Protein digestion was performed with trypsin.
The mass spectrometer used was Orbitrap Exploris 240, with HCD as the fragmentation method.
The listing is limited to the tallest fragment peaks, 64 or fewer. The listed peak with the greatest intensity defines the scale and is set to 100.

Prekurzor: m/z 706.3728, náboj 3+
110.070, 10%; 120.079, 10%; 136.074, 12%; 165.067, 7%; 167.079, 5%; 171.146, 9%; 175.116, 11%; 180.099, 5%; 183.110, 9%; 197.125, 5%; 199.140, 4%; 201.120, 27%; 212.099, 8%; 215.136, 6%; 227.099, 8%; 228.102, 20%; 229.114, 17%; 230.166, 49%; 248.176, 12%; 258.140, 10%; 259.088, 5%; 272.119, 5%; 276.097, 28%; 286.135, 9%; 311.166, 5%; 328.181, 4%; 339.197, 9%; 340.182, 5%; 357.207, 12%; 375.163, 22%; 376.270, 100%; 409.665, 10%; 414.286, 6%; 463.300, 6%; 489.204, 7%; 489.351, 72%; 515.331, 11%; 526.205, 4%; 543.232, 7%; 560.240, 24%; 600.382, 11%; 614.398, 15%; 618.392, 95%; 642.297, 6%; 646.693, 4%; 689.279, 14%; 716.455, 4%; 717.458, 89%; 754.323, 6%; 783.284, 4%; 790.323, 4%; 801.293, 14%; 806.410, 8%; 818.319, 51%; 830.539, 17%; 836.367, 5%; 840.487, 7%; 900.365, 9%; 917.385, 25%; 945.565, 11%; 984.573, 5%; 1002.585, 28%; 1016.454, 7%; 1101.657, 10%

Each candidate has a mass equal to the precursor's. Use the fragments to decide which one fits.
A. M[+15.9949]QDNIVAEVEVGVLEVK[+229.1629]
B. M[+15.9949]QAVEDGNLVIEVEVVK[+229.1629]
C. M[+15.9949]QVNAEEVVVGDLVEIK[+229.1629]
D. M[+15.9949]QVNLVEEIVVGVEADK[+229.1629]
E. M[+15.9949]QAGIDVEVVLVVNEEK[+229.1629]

C: M[+15.9949]QVNAEEVVVGDLVEIK[+229.1629]. Matched b and y ions stand at 6 for A, 2 for B, 16 for C, 4 for D and 2 for E.

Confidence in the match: high
Peak labels: y1 376.270; y3 618.392; y4 717.458; y2 489.351; b7 818.319; cleaved tag 230.166; y7 1002.585; b2 276.097; internal EV-CO 201.120; b8 917.385; b5 560.240; b3 375.163; y5 830.539; internal EV 229.114; b6 689.279; b7-NH3 801.293; y6 945.565; y3-H2O 600.382; y8 1101.657; internal GDL 286.135; internal VV-CO 171.146; b8-NH3 900.365; b2-CH4SO 212.099; b4 489.204; b9 1016.454; b7-CH4SO 754.323; internal VGD 272.119; internal EE 259.088; b3-CH4SO 311.166; y7-H2O 984.573; internal VV 199.140; internal EVV 328.181; a7 790.323